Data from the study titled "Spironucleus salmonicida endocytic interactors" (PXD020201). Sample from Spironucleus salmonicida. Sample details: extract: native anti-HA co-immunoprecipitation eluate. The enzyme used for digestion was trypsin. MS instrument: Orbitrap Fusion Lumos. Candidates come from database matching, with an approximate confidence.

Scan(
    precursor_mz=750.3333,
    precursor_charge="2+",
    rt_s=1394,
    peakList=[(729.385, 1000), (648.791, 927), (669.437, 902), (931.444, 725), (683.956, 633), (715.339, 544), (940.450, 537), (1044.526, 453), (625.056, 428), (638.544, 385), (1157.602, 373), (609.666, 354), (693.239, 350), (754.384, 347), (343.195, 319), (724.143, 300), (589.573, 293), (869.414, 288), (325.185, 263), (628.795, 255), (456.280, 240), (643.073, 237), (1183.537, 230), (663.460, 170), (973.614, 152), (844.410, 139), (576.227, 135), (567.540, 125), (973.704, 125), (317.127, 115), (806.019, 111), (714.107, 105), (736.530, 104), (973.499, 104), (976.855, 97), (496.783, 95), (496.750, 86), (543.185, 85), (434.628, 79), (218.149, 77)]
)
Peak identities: {"218.149": "y2+ +AK", "754.384": "y7+", "869.414": "y8+ +D", "940.450": "y9+ +A", "1183.537": "y11+ +NE", "317.127": "b3+ +MGQ", "543.185": "b5-NH3+"}
Candidate: MGQNEADFGGFQAK
Est. probability: 90%
Molecular formula: C64H94N18O22S | Matched intensity: 14% | Backbone bonds with an ion: 5 of 13 | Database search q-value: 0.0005 | Organism: Spironucleus salmonicida | Precursor neutral mass: 1498.652 Da